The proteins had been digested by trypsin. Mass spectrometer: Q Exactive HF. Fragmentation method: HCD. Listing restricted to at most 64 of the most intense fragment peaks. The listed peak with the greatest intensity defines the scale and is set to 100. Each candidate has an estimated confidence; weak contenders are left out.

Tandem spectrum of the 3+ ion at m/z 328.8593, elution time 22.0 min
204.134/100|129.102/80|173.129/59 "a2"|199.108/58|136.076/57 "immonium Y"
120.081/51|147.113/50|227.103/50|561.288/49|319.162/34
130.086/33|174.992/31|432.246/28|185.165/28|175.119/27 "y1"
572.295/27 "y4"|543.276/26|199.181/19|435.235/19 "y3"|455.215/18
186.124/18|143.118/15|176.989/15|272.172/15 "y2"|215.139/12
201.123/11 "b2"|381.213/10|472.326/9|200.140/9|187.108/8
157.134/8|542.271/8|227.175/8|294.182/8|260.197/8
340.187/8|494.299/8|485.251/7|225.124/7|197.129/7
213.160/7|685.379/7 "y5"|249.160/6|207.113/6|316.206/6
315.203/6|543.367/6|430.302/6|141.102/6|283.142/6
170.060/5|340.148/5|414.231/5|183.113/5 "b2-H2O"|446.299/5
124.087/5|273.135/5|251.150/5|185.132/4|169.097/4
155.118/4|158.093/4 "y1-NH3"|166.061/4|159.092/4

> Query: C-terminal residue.
R, that is, arginine.

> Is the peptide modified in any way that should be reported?
Modifications to report: none.

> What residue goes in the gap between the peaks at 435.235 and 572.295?
Difference 137.060, in line with histidine (H) (residue mass 137.059).

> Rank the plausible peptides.
SLVIHYPR
Certainty: secure, 99%

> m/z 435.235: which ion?
The peak at m/z 435.235 is the ion y3, which here means the last 3 residues (YPR), charge 1+.

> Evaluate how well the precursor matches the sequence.
The calculated m/z is 328.8590, so the error is +0.8 ppm.

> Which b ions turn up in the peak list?
b2.

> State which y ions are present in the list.
y1, y2, y3, y4 and y5.